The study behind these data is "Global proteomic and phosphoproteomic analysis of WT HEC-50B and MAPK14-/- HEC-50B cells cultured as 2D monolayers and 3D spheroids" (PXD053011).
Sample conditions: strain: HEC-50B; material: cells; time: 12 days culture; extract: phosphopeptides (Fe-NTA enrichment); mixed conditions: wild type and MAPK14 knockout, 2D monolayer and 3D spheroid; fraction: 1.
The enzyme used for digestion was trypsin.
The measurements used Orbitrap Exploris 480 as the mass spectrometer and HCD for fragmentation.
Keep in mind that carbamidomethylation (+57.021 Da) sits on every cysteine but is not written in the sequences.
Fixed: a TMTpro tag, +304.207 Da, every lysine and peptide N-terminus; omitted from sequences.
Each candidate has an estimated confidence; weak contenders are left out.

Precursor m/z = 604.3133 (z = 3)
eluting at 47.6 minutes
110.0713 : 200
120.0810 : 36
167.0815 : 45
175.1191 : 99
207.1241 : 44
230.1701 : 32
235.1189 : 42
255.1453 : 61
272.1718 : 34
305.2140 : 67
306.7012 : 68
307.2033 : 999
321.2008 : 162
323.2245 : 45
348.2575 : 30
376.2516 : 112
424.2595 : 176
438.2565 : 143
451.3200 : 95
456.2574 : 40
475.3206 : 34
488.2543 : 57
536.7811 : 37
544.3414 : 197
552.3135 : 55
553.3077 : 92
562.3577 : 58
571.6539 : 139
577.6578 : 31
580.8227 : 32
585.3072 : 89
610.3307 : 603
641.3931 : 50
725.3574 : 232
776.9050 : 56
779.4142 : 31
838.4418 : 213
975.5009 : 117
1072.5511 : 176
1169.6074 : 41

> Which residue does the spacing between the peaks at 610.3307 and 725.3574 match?
Gap of 115.0267 observed, consistent with residue mass 115.0269 for aspartate (D).

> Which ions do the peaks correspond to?
  110.0713 imm. H
  175.1191 y1
  207.1241 internal-PH-CO
  235.1189 internal-PH
  255.1453 y2-NH3
  272.1718 y2
  305.2140 whole tag
  348.2575 a1
  376.2516 b1
  438.2565 b6-H3PO4^2
  456.2574 y4
  475.3206 b2
  488.2543 y9^2
  536.7811 y10^2
  544.3414 b3-H3PO4
  552.3135 b8-H3PO4^2
  553.3077 y5
  571.6539 p-H3PO4^3
  580.8227 b9-H3PO4^2
  585.3072 y11^2
  610.3307 y6
  641.3931 b4-H3PO4
  725.3574 y7
  838.4418 y8
  975.5009 y9
  1072.5511 y10
  1169.6074 y11

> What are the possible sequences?
AVS[Phospho]PPHLDGPPSPR
Confidence: secure, 99%
Runners-up: none in contention

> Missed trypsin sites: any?
No site was missed.

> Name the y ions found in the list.
y1, y2, y4, y5, y6, y7, y8, y9, y10 and y11.